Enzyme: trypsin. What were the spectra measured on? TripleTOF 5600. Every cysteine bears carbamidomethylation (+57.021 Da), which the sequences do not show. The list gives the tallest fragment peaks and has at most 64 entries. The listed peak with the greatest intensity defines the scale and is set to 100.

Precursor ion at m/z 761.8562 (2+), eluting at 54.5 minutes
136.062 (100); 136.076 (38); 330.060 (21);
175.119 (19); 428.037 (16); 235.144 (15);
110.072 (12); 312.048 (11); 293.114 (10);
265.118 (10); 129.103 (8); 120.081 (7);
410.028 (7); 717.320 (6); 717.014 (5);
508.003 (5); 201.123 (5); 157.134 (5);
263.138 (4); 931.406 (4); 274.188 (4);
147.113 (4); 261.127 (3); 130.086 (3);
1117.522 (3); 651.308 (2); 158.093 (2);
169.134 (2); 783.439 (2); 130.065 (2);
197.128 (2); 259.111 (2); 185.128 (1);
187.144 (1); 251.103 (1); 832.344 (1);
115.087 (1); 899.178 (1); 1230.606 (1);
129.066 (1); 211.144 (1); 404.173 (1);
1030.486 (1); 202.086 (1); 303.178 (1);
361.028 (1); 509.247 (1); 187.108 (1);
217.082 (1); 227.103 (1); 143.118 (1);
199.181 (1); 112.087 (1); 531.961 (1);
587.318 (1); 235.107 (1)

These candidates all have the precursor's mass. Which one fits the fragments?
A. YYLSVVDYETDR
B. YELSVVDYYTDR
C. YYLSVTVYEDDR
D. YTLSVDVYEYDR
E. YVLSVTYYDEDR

Result: B, YELSVVDYYTDR. b and y ions matched in the spectrum: 1 for A, 8 for B, 1 for C, 2 for D and 2 for E.

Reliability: confident
Peaks accounted for: 175.119: y1, 717.320: y5, 832.344: y6, 931.406: y7, 1030.486: y8, 1117.522: y9, 1230.606: y10, 293.114: b2, 158.093: y1-NH3, 265.118: a2, 112.087: immonium R-NH3, 136.076: immonium Y